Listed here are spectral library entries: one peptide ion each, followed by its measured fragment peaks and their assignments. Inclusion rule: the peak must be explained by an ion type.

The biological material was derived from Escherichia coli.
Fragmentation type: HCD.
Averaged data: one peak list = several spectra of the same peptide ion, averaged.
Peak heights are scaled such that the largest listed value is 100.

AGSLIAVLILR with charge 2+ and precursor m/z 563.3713
86.097 [84] [immonium L/I] 101.071 [3] [a2]
129.066 [6] [b2] 143.118 [2] [int. AV-28]
157.134 [3] [int. IA-28] 158.093 [2] [y1-17]
171.113 [3] [int. AV] 173.129 [10] [int. SL-28]
175.119 [18] [y1] 183.113 [2] [int. SL-18]
185.129 [5] [int. IA] 188.103 [2] [a3]
198.088 [12] [b3-18] 201.124 [9] [int. SL]
213.160 [2] [int. VL] 216.098 [25] [b3]
240.135 [6] [int. GSL-18] 258.145 [4] [int. GSL]
271.176 [4] [y2-17] 288.203 [7] [y2]
301.187 [18] [a4] 311.172 [25] [b4-18]
329.182 [19] [b4] 371.232 [2] [int. GSLI]
384.261 [2] [y3-17] 401.287 [11] [y3]
414.272 [8] [a5] 424.256 [4] [b5-18]
442.266 [4] [b5] 495.293 [3] [b6-18]
514.372 [20] [y4] 613.440 [30] [y5]
684.477 [100] [y6] 797.561 [56] [y7]
910.645 [6] [y8]
Certainty: almost certain, 99%